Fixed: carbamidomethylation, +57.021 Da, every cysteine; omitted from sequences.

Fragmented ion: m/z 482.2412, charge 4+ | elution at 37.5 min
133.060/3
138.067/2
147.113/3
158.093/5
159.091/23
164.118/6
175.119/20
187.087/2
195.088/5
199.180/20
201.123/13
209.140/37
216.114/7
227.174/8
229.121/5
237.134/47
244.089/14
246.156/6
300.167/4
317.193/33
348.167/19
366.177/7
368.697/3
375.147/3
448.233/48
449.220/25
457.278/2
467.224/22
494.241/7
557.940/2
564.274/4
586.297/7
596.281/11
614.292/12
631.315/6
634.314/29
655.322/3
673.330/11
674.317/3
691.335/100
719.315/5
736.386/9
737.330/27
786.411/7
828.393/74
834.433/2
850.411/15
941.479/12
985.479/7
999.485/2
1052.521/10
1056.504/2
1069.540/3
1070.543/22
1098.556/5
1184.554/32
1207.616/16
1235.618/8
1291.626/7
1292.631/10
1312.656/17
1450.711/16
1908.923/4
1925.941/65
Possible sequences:
* HVETFKDQIHGWMAAR	0.99
PTMs: none
Monoisotopic mass: 1924.9366 Da
Share of listed intensity explained: 75%
Protein match: Dienelactone hydrolase domain-containing protein (SMACR_05023, A0A8S9A2Q1)
Protein positions: 291-306
Species: Sordaria macrospora
Neutral mass: 1924.936 Da
Peak labels:
- y1-NH3, 158.093
- immonium W, 159.091
- y1, 175.119
- HG internal, 195.088
- a2, 209.140
- b2, 237.134
- y2, 246.156
- y3-NH3, 300.167
- y3, 317.193
- b3-H2O, 348.167
- b3, 366.177
- GWM internal, 375.147
- y4, 448.233
- b4-H2O, 449.220
- b4, 467.224
- a5, 586.297
- b5-H2O, 596.281
- b5, 614.292
- y5, 634.314
- y6-NH3, 674.317
- y6, 691.335
- y7, 828.393
- y8, 941.479
- b8, 985.479
- y9-NH3, 1052.521
- y9, 1069.540
- b9, 1098.556
- y10, 1184.554
- a10, 1207.616
- b10, 1235.618
- b11, 1292.631
- y11, 1312.656
- p, 1925.941

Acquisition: The sample was sourced from Sordaria macrospora. The sample: strain: R19027 (wild type); genotype: wild type; genome: PRJNA391581; material: mycelium; time: 7 days; medium: BMM liquid medium; method: trypsin digestion, pH 8. The proteins were cleaved with trypsin.